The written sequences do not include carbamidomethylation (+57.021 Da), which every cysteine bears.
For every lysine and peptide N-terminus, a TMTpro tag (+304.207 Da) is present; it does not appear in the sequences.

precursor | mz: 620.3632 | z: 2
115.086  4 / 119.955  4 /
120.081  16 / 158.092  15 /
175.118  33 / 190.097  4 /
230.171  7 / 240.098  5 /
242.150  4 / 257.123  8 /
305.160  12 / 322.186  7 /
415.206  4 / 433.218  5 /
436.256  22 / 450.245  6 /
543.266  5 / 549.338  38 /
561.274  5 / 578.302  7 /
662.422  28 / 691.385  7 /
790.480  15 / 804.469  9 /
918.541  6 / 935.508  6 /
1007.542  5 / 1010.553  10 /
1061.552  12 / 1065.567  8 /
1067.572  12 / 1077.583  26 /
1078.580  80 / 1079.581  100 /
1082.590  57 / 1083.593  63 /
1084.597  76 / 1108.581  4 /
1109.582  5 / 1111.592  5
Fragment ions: 549.338 b2, 175.118 y1, 662.422 b3, 436.256 b1, 120.081 imm F, 790.480 b4, 158.092 y1-NH3, 305.160 y2-NH3, 804.469 y6, 578.302 y4, 322.186 y2, 691.385 y5, 918.541 b5, 450.245 y3, 561.274 y4-NH3, 433.218 y3-NH3
Matches: {"MLIQQFR": "firm"}
PTMs: only the fixed ones | Molecular formula: C50[13C]7H95N13[15N]2O13S | Monoisotopic mass: 1238.7130 Da | Bond coverage: 6 of 6 | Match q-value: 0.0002 | Source protein: E3 ubiquitin-protein transferase MAEA (MAEA, Q7L5Y9) | Residues: 265-271 | Organism: Homo sapiens | Residues whose order the peaks leave open: none

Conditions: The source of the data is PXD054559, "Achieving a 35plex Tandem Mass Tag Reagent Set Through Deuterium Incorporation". The sample derives from Homo sapiens. Sample conditions: material: cells. Proteins were proteolysed with trypsin. The fragmentation method was HCD.